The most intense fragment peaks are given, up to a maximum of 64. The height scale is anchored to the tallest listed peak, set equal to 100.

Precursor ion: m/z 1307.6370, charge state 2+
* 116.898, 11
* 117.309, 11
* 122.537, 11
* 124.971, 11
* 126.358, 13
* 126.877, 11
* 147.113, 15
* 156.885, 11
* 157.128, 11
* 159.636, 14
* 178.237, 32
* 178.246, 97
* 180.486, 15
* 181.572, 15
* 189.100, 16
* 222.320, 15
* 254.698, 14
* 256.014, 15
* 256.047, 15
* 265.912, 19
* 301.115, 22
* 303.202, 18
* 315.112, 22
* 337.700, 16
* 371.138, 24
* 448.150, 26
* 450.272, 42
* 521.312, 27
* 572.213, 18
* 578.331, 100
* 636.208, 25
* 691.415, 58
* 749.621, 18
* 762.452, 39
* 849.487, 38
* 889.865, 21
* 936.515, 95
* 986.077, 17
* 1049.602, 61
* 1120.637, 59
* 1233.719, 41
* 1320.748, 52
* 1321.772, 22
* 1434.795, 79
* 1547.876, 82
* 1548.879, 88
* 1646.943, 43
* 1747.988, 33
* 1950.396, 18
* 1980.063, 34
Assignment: GDQM[+15.9949]GMC[+57.0215]ATVINSLALSSALGAFGVK
How sure: 90%
Lower-ranked matches: GDQMGM[+15.9949]C[+57.0215]ATVINSLALSSALGAFGVK (confidence 10%)
The site of the modification is ambiguous.
Precursor mass error: -0.2 ppm; Bonds covered: 20 of 25; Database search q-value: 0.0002; Source protein: Uridylate kinase (pyrH, A0A2A6EDY8); Position in protein: 71-96; Order not shown by the fragments: G1-Q3, G5-M6, C7-A8, G24-V25
Identified fragments (best match):
y1: 147.11
b3: 301.12
y3: 303.20
b4: 448.15
y4: 450.27
y5: 521.31
b6-CH4SO: 572.21
y6: 578.33
b6: 636.21
y7: 691.42
y8: 762.45
y9: 849.49
y10: 936.52
y11: 1049.60
y12: 1120.64
y13: 1233.72
y14: 1320.75
y15: 1434.80
y16: 1547.88
y16 iso1: 1548.88
y17: 1646.94
y18: 1747.99

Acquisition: Sample source (organism): Prevotella intermedia ATCC 25611 = DSM 20706. Recorded for this sample: strain: ATCC 25611. Digestion protease: trypsin. Recorded with HCD fragmentation (instrument: Orbitrap Fusion Lumos).